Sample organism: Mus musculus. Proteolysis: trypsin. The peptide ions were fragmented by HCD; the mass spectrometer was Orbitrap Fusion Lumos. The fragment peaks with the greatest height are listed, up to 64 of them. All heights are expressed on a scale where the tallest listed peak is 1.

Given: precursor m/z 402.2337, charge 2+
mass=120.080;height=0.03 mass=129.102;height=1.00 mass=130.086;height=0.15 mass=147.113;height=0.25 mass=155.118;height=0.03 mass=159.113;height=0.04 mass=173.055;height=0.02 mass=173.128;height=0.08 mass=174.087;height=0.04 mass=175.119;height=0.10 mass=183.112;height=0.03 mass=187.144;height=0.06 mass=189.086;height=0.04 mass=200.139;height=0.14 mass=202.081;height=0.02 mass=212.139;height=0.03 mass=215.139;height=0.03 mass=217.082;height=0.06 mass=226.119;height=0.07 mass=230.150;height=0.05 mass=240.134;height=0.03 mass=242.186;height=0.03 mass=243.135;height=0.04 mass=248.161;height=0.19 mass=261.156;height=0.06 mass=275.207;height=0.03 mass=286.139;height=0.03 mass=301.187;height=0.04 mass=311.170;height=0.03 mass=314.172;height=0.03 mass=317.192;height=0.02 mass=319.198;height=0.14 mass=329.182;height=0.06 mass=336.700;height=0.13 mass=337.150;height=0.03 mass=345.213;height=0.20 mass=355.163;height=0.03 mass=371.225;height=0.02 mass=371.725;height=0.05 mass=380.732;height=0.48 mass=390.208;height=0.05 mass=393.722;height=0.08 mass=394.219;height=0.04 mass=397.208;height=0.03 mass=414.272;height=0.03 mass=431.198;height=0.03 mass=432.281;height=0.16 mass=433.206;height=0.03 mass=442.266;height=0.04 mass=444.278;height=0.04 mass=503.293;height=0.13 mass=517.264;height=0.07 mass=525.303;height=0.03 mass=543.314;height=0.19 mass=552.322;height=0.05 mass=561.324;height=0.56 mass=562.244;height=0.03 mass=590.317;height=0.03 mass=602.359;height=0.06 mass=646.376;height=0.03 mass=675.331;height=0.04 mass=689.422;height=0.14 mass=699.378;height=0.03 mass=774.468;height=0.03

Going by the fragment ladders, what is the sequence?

The precursor ion at m/z 402.2337 carries charge 2+, so its neutral mass is 802.453 Da.

y series from the C-terminal end, starting value H2O + H+ (19.018):
y1 147.113: +128.095 = K
y2 248.161: +101.048 = T
y3 319.198: +71.037 = A
y4 432.281: +113.083 = L/I
y5 561.324: +129.043 = E
y6 689.422: +128.098 = K
Whole peptide (MH+) minus the last y ion: 114.04 = a gap consistent with N, or G + G

The steps fix (114.04 Da)KELATK, where a mass stands for residues that they leave open. Each L may be isoleucine.

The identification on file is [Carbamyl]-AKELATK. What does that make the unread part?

- [Carbamyl]-A: calculated 114.043, observed 114.04
Calculated mass 802.455 Da; observed 802.453 Da.

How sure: probable
Assignments: 129.10 y1-H2O, 130.09 y1-NH3, 147.11 y1, 215.14 int(EL-CO), 226.12 b2-NH3, 230.15 y2-H2O, 243.14 int(EL), 248.16 y2, 301.19 y3-H2O, 314.17 int(ELA), 319.20 y3, 329.18 b6²⁺, 336.70 y6-NH3²⁺, 345.21 y6²⁺, 355.16 b3-NH3, 393.72 precursor-NH3²⁺, 414.27 y4-H2O, 432.28 y4, 442.27 int(KELA), 543.31 y5-H2O, 561.32 y5, 689.42 y6